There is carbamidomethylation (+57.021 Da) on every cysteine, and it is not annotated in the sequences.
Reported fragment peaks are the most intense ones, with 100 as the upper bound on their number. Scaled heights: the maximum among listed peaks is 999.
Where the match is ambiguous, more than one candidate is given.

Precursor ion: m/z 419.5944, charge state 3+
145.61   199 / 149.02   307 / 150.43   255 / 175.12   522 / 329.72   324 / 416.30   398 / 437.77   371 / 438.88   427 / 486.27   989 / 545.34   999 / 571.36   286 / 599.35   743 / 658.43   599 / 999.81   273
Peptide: VKSNAVLAVSLR
Confidence: 0.80
Observed mass: 1255.761 Da
Peaks accounted for: {"175.12": "y1", "545.34": "y5", "658.43": "y6", "329.72": "y6^2+", "599.35": "b6"}

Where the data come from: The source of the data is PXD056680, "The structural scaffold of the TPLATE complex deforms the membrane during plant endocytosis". This one is from Arabidopsis thaliana. The digesting enzyme was trypsin.